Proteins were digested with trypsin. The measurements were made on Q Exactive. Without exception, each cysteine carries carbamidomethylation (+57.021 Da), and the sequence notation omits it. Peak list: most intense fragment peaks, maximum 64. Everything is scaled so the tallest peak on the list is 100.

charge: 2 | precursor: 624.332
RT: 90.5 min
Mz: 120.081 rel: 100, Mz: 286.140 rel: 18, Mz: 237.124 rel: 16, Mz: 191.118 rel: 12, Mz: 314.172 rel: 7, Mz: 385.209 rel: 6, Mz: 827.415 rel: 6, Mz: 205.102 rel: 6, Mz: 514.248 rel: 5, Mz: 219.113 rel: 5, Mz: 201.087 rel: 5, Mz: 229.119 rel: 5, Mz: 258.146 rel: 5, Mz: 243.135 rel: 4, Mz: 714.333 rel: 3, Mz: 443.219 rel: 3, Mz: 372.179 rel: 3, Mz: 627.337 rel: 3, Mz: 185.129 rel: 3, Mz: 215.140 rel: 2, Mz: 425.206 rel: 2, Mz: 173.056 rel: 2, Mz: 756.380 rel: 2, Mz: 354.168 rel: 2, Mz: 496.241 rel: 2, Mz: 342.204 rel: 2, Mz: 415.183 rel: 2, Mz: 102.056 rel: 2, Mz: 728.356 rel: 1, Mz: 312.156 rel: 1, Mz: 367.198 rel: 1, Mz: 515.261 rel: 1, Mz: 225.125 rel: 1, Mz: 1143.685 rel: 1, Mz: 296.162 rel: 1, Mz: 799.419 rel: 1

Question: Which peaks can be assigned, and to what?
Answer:
* 102.056 = Imm-E
* 120.081 = Imm-F
* 173.056 = b2
* 185.129 = internal-AI
* 201.087 = internal-EA
* 215.140 = internal-EI-CO
* 219.113 = y2-H2O
* 225.125 = internal-EI-H2O
* 229.119 = internal-VE
* 237.124 = y2
* 243.135 = internal-EI
* 258.146 = a3
* 286.140 = b3
* 296.162 = internal-IEA-H2O
* 314.172 = internal-IEA
* 342.204 = internal-LVE
* 354.168 = internal-EIE-H2O
* 367.198 = b4-H2O
* 372.179 = internal-EIE
* 385.209 = b4
* 496.241 = b5-H2O
* 514.248 = b5
* 627.337 = b6
* 756.380 = b7
* 799.419 = a8
* 827.415 = b8

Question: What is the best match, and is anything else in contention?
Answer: DGLVEIEAIAFA, secure, 99%

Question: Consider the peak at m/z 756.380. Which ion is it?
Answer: What appears at m/z 756.380 is b7, namely the first 7 residues (DGLVEIE), charge 1+.

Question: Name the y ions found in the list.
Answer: y2.

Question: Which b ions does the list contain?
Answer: b2, b3, b4, b5, b6, b7 and b8.